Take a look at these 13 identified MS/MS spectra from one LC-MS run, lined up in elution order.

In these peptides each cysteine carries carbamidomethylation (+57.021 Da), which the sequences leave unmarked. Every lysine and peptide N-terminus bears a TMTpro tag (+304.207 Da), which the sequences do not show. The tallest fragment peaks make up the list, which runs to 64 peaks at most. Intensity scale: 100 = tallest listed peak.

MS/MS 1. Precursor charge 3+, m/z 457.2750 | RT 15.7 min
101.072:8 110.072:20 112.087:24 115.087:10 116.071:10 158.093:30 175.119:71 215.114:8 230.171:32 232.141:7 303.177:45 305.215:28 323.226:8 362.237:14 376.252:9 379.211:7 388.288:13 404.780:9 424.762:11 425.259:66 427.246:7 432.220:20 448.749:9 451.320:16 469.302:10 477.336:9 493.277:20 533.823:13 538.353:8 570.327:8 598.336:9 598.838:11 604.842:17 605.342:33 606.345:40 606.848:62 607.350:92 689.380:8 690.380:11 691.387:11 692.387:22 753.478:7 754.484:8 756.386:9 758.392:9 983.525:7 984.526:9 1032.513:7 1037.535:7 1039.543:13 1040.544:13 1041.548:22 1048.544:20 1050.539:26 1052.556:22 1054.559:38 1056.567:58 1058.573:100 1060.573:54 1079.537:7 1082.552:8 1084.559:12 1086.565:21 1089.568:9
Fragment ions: 175.119 [y1], 232.141 [y2], 303.177 [y3], 432.220 [y4], 376.252 [b1], 404.780 [b2++], 469.302 [b3++], 533.823 [b4++], 158.093 [y1-NH3], 215.114 [y2-NH3], 112.087 [R-NH3 immonium], 305.215 [intact tag]
Interpretation: AKEEAGR as its M+1 isotope, probability 99%
Theoretical neutral mass: 1367.8018 Da

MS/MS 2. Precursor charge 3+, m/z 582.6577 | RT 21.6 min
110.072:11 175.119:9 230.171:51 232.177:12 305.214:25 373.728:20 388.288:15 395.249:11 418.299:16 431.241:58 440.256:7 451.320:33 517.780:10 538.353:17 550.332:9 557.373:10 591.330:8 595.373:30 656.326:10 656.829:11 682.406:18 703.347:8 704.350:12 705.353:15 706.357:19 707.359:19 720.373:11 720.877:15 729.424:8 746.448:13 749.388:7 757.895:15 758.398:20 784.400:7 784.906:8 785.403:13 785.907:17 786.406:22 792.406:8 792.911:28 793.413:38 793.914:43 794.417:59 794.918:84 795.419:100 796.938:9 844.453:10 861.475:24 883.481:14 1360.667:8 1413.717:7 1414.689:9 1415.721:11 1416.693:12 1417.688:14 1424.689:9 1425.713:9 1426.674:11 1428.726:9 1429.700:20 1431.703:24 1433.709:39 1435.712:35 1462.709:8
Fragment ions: 451.320 [y1], 538.353 [y2], 595.373 [y3], 682.406 [y4], 883.481 [y6], 418.299 [b1], 746.448 [b4], 373.728 [b4++], 861.475 [b5], 431.241 [b5++], 557.373 [b2-NH3], 729.424 [b4-NH3], 844.453 [b5-NH3], 305.214 [intact tag]
Interpretation: LRGDDNSSGSK as its M+2 isotope, probability 99%
Theoretical neutral mass: 1742.9408 Da

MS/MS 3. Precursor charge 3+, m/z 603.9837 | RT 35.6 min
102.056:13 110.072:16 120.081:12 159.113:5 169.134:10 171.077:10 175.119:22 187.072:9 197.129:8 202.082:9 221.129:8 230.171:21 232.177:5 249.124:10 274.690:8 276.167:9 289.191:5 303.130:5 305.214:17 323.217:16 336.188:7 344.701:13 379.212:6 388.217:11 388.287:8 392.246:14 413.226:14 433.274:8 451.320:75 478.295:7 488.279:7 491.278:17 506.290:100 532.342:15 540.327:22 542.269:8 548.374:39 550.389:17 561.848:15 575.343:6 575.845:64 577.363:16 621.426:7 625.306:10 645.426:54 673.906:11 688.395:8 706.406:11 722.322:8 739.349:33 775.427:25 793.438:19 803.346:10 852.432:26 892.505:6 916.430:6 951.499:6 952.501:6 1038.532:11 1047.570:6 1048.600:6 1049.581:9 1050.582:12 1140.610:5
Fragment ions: 175.119 [y1], 276.167 [y2], 413.226 [y3], 542.269 [y4], 803.346 [y6], 916.430 [y7], 392.246 [b1], 506.290 [b2], 706.406 [b4], 793.438 [b5], 892.505 [b6], 625.306 [y5-CH4SO], 739.349 [y6-CH4SO], 852.432 [y7-CH4SO], 951.499 [y8-CH4SO], 1038.532 [y9-CH4SO], 488.279 [b2-H2O], 688.395 [b4-H2O], 775.427 [b5-H2O], 478.295 [a2], 577.363 [a3], 102.056 [E immonium], 110.072 [H immonium], 305.214 [intact tag], 952.501 [y8-CH4SO iso1]
Interpretation: SNVTSVINM[+15.9949]EHTR as its M+2 isotope, probability 99%
Theoretical neutral mass: 1806.9219 Da

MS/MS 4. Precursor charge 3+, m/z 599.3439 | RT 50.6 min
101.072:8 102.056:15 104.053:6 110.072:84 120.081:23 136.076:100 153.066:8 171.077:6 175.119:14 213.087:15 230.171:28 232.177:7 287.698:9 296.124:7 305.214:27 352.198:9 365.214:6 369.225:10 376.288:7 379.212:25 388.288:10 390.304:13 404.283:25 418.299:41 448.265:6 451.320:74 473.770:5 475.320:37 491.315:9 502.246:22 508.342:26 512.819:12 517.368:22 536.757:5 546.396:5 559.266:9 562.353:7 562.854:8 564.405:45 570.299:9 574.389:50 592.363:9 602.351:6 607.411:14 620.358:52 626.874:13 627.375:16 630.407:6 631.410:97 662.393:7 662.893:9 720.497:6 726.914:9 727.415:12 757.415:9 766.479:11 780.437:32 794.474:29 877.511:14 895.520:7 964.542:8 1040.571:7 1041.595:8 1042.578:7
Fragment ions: 451.320 [y1], 564.405 [y2], 404.283 [b1], 491.315 [b2], 620.358 [b3], 757.415 [b4], 379.212 [b4++], 502.246 [b6++], 559.266 [b7++], 546.396 [y2-H2O], 602.351 [b3-H2O], 376.288 [a1], 592.363 [a3], 102.056 [E immonium], 104.053 [M immonium], 110.072 [H immonium], 305.214 [intact tag]
Interpretation: VSEHMDNIIK as its M+2 isotope, probability 99%
Theoretical neutral mass: 1793.0003 Da

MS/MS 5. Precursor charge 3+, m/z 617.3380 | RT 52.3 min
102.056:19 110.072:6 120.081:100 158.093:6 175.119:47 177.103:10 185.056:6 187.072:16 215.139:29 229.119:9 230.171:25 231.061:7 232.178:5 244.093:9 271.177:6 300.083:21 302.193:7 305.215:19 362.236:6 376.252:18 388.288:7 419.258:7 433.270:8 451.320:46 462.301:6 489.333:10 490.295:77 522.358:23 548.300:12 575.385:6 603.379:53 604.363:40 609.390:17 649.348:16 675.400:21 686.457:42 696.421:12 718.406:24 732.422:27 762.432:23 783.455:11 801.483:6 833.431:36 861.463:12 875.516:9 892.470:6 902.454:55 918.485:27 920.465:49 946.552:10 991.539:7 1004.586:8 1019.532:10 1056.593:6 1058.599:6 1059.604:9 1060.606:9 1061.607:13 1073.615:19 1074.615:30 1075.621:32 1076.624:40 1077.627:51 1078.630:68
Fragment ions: 451.320 [y1], 522.358 [y2], 609.390 [y3], 696.421 [y4], 783.455 [y5], 376.252 [b1], 489.333 [b2], 604.363 [b3], 675.400 [b4], 732.422 [b5], 861.463 [b6], 918.485 [b7], 244.093 [DAG internal], 102.056 [E immonium], 120.081 [F immonium], 305.215 [intact tag]
Interpretation: ALDAGEGFSSSAK as its M+2 isotope, probability 99%
Theoretical neutral mass: 1846.9922 Da

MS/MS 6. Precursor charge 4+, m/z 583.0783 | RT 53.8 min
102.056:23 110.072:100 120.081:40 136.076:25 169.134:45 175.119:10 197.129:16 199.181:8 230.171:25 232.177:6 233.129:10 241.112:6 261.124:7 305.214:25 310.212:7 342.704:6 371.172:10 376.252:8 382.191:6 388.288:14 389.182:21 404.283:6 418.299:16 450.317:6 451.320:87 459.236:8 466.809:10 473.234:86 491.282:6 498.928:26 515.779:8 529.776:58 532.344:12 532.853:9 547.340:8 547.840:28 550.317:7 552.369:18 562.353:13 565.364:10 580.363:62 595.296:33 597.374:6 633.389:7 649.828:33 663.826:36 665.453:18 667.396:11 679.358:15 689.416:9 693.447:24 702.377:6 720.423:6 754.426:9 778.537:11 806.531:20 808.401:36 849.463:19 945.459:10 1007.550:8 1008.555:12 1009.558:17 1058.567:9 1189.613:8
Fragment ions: 451.320 [y1], 580.363 [y2], 693.447 [y3], 806.531 [y4], 376.252 [b1], 550.317 [b3], 679.358 [b4], 808.401 [b5], 945.459 [b6], 473.234 [b6++], 529.776 [b7++], 595.296 [b8++], 663.826 [b9++], 562.353 [y2-H2O], 169.134 [PV-CO internal], 197.129 [PV internal], 310.212 [PVL internal], 382.191 [HLM internal], 102.056 [E immonium], 110.072 [H immonium], 305.214 [intact tag]
Interpretation: ASSEEHLMHPVLIEK as its M+1 isotope, probability 99%
Theoretical neutral mass: 2327.2804 Da

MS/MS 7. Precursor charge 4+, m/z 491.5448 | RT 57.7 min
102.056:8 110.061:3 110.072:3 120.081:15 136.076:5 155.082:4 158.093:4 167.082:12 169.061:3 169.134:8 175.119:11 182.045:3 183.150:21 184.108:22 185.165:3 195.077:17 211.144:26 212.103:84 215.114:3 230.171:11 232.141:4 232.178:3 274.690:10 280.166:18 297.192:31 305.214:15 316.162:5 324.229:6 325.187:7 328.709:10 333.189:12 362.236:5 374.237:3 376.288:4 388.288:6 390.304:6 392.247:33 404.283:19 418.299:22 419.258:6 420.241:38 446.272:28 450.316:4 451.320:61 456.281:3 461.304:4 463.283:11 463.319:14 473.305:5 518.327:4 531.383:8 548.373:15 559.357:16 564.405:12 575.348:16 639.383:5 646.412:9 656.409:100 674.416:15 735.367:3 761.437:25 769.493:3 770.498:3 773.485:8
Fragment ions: 451.320 [y1], 548.373 [y2], 274.690 [y2++], 362.236 [b1], 419.258 [b2], 518.327 [b3], 575.348 [b4], 674.416 [b5], 773.485 [b6], 656.409 [b5-H2O], 102.056 [E immonium], 305.214 [intact tag]
Interpretation: GGVGVVIVNGEEPK as its M+1 isotope, probability 95%
Theoretical neutral mass: 1961.1443 Da

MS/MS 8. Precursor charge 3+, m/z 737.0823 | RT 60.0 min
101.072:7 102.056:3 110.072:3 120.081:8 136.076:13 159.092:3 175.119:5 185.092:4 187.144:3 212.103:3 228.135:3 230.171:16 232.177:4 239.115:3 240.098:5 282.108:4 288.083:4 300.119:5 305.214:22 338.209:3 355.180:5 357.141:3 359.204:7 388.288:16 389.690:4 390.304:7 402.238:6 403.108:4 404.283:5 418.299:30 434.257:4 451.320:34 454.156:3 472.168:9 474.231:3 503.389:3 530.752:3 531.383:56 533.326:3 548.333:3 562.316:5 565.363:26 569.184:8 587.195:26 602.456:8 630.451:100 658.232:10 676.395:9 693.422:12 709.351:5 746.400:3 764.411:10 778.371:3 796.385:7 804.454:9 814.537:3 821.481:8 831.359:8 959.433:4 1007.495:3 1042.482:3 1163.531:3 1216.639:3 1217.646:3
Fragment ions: 451.320 [y1], 565.363 [y2], 693.422 [y3], 821.481 [y4], 418.299 [b1], 531.383 [b2], 630.451 [b3], 814.537 [b5], 1216.639 [b9], 548.333 [y2-NH3], 676.395 [y3-NH3], 804.454 [y4-NH3], 390.304 [a1], 503.389 [a2], 602.456 [a3], 185.092 [PS internal], 228.135 [VQ internal], 282.108 [PSD-H2O internal], 288.083 [DGD internal], 300.119 [PSD internal], 357.141 [PSDG internal], 403.108 [DGDD internal], 472.168 [PSDGD internal], 587.195 [PSDGDD internal], 101.072 [Q immonium], 305.214 [intact tag], 1217.646 [b9 iso1]
Interpretation: LLVPSDGDDAVQQNK as its M+2 isotope, probability 99%
Theoretical neutral mass: 2206.2091 Da

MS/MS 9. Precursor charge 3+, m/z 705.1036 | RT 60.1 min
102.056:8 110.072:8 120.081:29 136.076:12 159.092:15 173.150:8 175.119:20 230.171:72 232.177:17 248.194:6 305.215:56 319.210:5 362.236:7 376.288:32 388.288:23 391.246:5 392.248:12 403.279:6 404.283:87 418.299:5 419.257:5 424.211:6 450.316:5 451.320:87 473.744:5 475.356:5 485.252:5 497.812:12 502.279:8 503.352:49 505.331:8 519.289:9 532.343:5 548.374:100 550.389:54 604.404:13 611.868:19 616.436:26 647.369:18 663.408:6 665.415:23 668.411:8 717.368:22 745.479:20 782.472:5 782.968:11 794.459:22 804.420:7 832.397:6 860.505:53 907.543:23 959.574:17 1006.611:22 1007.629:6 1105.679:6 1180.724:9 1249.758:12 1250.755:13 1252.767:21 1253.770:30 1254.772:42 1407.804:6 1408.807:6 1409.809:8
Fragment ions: 451.320 [y1], 548.374 [y2], 362.236 [b1], 497.812 [b4++], 611.868 [b6++], 668.411 [b7++], 782.472 [b9++], 102.056 [E immonium], 305.215 [intact tag], 782.968 [b9++ iso1]
Interpretation: GKAEVELLDPK as its M+2 isotope, probability 99%
Theoretical neutral mass: 2110.2819 Da

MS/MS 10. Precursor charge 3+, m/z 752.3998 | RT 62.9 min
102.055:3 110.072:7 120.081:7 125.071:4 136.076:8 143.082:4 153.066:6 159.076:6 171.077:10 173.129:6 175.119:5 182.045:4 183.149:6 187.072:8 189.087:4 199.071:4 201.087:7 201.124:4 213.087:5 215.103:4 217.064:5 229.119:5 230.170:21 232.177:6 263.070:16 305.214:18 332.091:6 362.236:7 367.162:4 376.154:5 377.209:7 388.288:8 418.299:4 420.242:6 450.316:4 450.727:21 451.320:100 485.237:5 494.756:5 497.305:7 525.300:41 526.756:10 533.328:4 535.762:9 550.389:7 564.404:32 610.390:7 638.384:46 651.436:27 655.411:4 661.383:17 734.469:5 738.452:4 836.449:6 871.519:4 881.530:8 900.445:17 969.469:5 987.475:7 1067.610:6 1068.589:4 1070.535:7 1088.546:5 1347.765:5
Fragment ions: 451.320 [y1], 564.404 [y2], 651.436 [y3], 881.530 [y5], 362.236 [b1], 525.300 [b2], 638.384 [b3], 900.445 [b5], 987.475 [b6], 734.469 [y4-H2O], 836.449 [b5-CH4SO], 969.469 [b6-H2O], 497.305 [a2], 610.390 [a3], 159.076 [DA-CO internal], 171.077 [ST-H2O internal], 173.129 [TV-CO internal], 187.072 [DA internal], 189.087 [ST internal], 201.087 [AE internal], 201.124 [TV internal], 215.103 [VD internal], 229.119 [ID internal], 263.070 [DM[+15.9949] internal], 376.154 [IDM[+15.9949] internal], 102.055 [E immonium], 136.076 [Y immonium], 305.214 [intact tag]
Interpretation: GYIDM[+15.9949]STVDAETSLK as its M+1 isotope, probability 99%
Theoretical neutral mass: 2253.1696 Da

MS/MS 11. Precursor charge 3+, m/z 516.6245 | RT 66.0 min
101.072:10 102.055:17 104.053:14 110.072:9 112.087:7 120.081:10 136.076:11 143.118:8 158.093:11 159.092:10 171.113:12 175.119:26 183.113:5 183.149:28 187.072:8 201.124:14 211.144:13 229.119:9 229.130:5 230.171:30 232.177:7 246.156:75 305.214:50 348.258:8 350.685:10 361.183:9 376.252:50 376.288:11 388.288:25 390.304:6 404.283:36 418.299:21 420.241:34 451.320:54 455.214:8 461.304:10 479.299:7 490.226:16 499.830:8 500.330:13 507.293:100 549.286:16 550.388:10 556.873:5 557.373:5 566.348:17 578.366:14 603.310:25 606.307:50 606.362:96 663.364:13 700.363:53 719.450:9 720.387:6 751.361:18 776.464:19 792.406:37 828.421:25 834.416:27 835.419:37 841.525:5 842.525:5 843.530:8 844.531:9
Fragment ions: 175.119 [y1], 246.156 [y2], 361.183 [y3], 490.226 [y4], 603.310 [y5], 700.363 [y6], 350.685 [y6++], 828.421 [y8], 376.252 [b1], 507.293 [b2], 606.362 [b3], 719.450 [b4], 776.464 [b5], 158.093 [y1-NH3], 229.130 [y2-NH3], 348.258 [a1], 479.299 [a2], 578.366 [a3], 143.118 [LG-CO internal], 171.113 [LG internal], 183.149 [PL-CO internal], 187.072 [DA internal], 211.144 [PL internal], 455.214 [PLED internal], 102.055 [E immonium], 104.053 [M immonium], 112.087 [R-NH3 immonium], 305.214 [intact tag]
Interpretation: AMVLGAPLEDAR as its M+1 isotope, probability 99%
Theoretical neutral mass: 1545.8510 Da
Source protein: SH3 domain-containing protein 2 (SH3P2, Q8VWF1)

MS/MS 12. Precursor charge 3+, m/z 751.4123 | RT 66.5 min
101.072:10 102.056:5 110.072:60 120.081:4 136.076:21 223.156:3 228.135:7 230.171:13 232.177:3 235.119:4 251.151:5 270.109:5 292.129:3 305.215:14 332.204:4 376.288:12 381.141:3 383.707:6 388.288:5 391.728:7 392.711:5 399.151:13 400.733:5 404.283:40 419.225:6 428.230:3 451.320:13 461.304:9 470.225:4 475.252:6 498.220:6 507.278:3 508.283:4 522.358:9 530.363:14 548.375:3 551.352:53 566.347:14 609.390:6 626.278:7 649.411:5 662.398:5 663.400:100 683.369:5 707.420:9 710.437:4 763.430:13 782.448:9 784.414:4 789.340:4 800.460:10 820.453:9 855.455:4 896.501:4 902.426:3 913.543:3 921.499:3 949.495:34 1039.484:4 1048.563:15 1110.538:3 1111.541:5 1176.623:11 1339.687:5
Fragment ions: 451.320 [y1], 522.358 [y2], 609.390 [y3], 710.437 [y4], 896.501 [y6], 683.369 [b3], 784.414 [b4], 855.455 [b5], 1110.538 [b8-H2O], 102.056 [E immonium], 136.076 [Y immonium], 305.215 [intact tag], 1111.541 [b8-H2O iso1]
Interpretation: TYNTAADSLLGETSAK as its M+2 isotope, probability 90%
Theoretical neutral mass: 2249.2036 Da
Source protein: Probable nucleolar protein 5-2 (NOP5-2, Q9MAB3)

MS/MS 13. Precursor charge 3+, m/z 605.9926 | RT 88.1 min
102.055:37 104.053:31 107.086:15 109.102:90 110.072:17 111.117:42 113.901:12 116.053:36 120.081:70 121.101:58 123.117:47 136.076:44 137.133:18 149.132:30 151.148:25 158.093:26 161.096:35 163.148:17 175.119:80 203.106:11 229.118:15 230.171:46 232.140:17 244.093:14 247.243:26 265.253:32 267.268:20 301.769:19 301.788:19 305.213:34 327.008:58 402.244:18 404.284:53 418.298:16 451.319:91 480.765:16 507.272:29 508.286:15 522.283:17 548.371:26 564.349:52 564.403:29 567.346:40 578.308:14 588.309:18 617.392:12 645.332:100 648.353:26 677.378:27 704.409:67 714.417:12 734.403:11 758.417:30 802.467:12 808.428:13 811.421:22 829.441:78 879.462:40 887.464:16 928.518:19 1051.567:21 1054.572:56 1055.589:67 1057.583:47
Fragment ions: 175.119 [y1], 232.140 [y2], 402.244 [y4], 588.309 [y6], 645.332 [y7], 758.417 [y8], 887.464 [y9], 404.284 [b1], 567.346 [b2], 714.417 [b3], 829.441 [b4], 928.518 [b5], 158.093 [y1-NH3], 811.421 [b4-H2O], 244.093 [GGE internal], 102.055 [E immonium], 120.081 [F immonium], 136.076 [Y immonium], 305.213 [intact tag]
Interpretation: VYFDVEIGGEVAGR as its M+1 isotope, probability 99%
Theoretical neutral mass: 1813.9535 Da

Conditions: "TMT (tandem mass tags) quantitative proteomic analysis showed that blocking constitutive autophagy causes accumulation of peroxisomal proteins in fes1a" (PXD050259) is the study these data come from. Sample from Arabidopsis thaliana. The study asks how autophagy contributes to acquired thermotolerance in Arabidopsis lacking the HSP70 co-chaperone FES1a. atg7 and atg7 fes1a seedlings were heat-acclimated, exposed to lethal heat stress and allowed to recover for 24 h, with unstressed seedlings as controls, in three biological replicates. Proteomes were compared by TMT quantitative proteomics. Sample details: material: seedlings; medium: MS solid medium. The peptides come from proteins digested with trypsin. Instrument: Q Exactive HF, HCD.